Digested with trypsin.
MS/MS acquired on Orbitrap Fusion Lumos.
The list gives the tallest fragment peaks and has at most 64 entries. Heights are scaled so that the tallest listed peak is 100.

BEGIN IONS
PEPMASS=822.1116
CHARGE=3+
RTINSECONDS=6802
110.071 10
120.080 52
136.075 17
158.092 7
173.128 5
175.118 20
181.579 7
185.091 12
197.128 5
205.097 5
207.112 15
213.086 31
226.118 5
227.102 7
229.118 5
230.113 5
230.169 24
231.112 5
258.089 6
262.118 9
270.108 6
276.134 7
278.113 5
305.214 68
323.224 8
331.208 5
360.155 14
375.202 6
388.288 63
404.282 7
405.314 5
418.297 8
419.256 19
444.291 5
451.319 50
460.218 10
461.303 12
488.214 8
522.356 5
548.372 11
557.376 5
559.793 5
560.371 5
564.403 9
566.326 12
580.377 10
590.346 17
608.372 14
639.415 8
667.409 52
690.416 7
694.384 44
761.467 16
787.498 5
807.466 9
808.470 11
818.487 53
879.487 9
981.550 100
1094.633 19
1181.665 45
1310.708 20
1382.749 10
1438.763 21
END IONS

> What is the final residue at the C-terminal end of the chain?
Arginine, R.

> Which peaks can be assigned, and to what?
y1+ +R at 175.118, y3+ +GV at 331.208, y4+ +L at 444.291, y5+ +L at 557.376, y7+ +GF at 761.467, y8+ +G at 818.487, y9+ +Y at 981.550, y10+ +I at 1094.633, y11+ +S at 1181.665, y12+ +E at 1310.708, y14+ +GA at 1438.763, b3+ +SFK(tmtpro) at 667.409, b5+ +PD at 879.487, y1-NH3+ at 158.092, a2+ at 207.112, a3+ at 639.415, PD-CO internal at 185.091, FG internal at 205.097, PD internal at 213.086, GGF internal at 262.118, FGA internal at 276.134, YGG internal at 278.113, PDF internal at 360.155, GGFL internal at 375.202, PDFGA internal at 488.214, FK(tmtpro) internal at 580.377, immonium F at 120.080, immonium Y at 136.075, cleaved tag at 305.214

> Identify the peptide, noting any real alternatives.
SFK(tmtpro)PDFGAESIYGGFLLGVR (very strong, 99%)

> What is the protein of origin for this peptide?
Coatomer subunit beta' (Copb2, O55029), residues 423 to 442.